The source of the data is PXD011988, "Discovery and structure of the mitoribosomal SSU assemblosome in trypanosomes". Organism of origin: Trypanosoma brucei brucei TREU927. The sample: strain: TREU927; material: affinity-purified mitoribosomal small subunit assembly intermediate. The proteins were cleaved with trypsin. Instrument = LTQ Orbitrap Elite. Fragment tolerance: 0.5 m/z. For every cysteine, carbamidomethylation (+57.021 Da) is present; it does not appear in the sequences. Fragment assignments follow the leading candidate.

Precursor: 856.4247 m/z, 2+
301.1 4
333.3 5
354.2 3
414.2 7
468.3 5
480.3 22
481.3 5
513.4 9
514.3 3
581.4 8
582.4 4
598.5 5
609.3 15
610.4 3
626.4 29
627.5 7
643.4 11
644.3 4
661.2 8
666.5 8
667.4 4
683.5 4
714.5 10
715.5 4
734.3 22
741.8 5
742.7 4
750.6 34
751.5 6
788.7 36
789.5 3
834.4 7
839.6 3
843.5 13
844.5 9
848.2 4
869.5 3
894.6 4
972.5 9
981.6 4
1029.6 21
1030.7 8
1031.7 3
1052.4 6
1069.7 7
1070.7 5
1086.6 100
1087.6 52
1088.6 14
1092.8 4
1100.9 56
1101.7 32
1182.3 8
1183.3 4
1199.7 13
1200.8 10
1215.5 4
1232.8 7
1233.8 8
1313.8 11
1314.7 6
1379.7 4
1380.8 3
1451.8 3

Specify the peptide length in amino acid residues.
The peptide is 15 residues long.

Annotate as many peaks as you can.
1086.6 y10 | 1087.6 y10 isotope | 750.6 y13^2+ | 626.4 b5 or y5-NH3 | 480.3 y4 | 1029.6 y9 | 609.3 b5-NH3 | 843.5 y7 | 1199.7 y11 | 1313.8 y12 | 643.4 y5 | 1200.8 y11 isotope | 714.5 y6 | 513.4 b4 | 972.5 y8 | 1030.7 y9 isotope | 666.5 b6-NH3 | 1069.7 b10 | 1232.8 b11 | 1314.7 y12 isotope | 598.5 a5 | 333.3 y3 | 481.3 y4 isotope | 1070.7 b10 isotope | 715.5 y6 isotope | 683.5 b6 | 981.6 b9-NH3 | 644.3 y5 isotope | 1379.7 b12 | 667.4 b6-NH3 isotope | 1380.8 b12 isotope | 514.3 b4 isotope | 869.5 b8 | 610.4 b5-NH3 isotope

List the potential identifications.
VLWNIGGEEAYFASR - 99%

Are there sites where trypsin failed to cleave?
No missed cleavages.

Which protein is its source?
Uncharacterized protein (Tb03.27C5.550, Q57ZK7), residues 398 to 412.

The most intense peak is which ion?
The peak at m/z 1086.6 comes from y10, that is, the last 10 residues (GGEEAYFASR), charge 1+.